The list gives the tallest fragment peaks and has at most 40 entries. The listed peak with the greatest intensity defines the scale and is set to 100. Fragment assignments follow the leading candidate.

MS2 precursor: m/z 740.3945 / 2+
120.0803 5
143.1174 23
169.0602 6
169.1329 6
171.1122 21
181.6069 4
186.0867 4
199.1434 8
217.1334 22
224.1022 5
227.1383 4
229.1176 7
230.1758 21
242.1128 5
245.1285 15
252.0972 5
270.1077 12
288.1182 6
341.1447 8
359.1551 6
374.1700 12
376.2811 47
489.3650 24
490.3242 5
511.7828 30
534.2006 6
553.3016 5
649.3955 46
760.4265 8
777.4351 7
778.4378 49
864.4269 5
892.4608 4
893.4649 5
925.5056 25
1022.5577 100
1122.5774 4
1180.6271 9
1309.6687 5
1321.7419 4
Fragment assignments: y1 (376.28), y2 (489.37), y3 (649.40), y4 (778.44), y5 (925.51), y6 (1022.56), y6^2+ (511.78), y8 (1180.63), y9 (1309.67), b2 (171.11), y4-H2O (760.43), y7-H2O^2+ (553.30), a2 (143.12), int(PF-CO) (217.13), int(VE) (229.12), int(PF) (245.13), int(EGT-H2O) (270.11), int(EGT) (288.12), int(PFE) (374.17), int(PFEC[Carbamidomethyl]) (534.20), immonium F (120.08)
Potential peptides:
1) AVEGTPFEC[Carbamidomethyl]LK[TMT6plex], secure, 99%
Modifications: carbamidomethylation on C9 and a TMT 6/10/11-plex tag on K11 | Formula: C63[13C]4H107N14[15N]O20S | Precursor error: +6.9 ppm | Share of listed intensity explained: 81% | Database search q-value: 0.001 | Species: Escherichia coli | Precursor neutral mass: 1478.774 Da | Order taken from the database: A1-V2, G4-T5

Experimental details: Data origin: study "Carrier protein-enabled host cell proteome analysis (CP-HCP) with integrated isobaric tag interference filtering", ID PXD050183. Sample organism: Escherichia coli. The sample: strain: DH5-alpha; material: cell lysate digest; medium: LB broth. The protease used was trypsin. Instrument: Orbitrap Fusion, HCD.